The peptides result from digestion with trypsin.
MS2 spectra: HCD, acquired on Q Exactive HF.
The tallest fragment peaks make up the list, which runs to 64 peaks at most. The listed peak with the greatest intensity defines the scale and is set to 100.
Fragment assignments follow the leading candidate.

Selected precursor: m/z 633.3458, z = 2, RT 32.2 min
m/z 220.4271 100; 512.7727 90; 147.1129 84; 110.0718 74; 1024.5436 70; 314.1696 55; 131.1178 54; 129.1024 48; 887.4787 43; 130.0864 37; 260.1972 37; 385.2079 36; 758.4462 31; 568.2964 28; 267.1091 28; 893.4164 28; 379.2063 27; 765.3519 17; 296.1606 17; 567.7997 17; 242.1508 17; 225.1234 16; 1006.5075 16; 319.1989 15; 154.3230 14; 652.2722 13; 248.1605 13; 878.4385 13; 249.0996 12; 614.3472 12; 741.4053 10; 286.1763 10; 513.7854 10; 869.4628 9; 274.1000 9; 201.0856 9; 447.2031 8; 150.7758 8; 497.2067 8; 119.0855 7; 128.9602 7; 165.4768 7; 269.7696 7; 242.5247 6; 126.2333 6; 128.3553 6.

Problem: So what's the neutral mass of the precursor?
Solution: The expression (m/z − 1.00728) × 2 evaluates to 1264.677 Da.

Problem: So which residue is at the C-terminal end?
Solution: Lysine [K].

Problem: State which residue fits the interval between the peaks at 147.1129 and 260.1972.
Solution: The distance between the peaks is 113.0843, which fits the residue mass of leucine or isoleucine (L/I), 113.0841.

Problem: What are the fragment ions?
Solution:
147.1129,y1 +K
260.1972,y2 +L
758.4462,y6
887.4787,y7 +E
1024.5436,y8 +H
512.7727,y8^2
242.1508,b2 +LQ
379.2063,b3 +H
893.4164,b7
447.2031,b7^2
1006.5075,b8 +L
129.1024,y1-H2O
130.0864,y1-NH3
741.4053,y6-NH3
869.4628,y7-H2O
567.7997,y9-H2O^2
568.2964,y9-NH3^2
225.1234,b2-NH3
249.0996,internal HE-H2O
267.1091,internal HE
110.0718,imm(H)

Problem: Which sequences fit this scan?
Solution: LQHEQQELLK (0.99)

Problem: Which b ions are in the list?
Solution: b2, b3, b7 and b8.